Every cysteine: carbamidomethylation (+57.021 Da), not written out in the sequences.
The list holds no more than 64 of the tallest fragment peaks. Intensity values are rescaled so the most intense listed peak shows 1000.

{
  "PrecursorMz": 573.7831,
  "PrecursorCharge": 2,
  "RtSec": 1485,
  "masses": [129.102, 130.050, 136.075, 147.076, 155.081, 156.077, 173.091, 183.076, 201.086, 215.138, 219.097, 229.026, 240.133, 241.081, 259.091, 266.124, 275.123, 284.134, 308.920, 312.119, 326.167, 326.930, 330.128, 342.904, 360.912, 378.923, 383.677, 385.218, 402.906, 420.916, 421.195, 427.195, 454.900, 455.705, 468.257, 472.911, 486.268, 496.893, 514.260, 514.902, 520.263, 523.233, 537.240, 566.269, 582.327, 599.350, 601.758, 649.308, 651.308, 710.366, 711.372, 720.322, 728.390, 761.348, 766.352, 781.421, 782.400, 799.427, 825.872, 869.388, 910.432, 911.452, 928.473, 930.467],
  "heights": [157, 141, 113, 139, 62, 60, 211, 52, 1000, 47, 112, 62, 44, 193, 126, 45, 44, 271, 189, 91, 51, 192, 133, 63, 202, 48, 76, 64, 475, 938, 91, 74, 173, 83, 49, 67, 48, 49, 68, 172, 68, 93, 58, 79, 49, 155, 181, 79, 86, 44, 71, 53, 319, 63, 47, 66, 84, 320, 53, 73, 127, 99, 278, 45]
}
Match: KQQTLEAEEA
How sure: 0.99
Modified residues: none | Molecular formula: C47H79N13O20 | Calculated monoisotopic mass: 1145.5564 Da | Error: -4.2 ppm | Matched intensity: 33% | Cleavages seen: 6 of 9 | Source protein: Drebrin (DBN1, Q16643) | Precursor neutral mass: 1145.552 Da
Labelled peaks:
y2-H2O	201.086
y2	219.097
b2-NH3	240.133
y3-H2O	330.128
b3	385.218
b4-H2O	468.257
b4	486.268
b9-H2O^2	520.263
b5-NH3	582.327
b5	599.350
b6-NH3	711.372
b6	728.390
b7-H2O	781.421
b7-NH3	782.400
b7	799.427
b8-NH3	911.452
b8	928.473

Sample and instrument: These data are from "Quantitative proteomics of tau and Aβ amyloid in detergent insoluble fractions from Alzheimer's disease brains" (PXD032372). Source organism: Homo sapiens. Sample details: material: frontal cortex; clinical group: Alzheimer's disease. The sample was digested using Lys-N. Acquisition: HCD on Orbitrap Eclipse.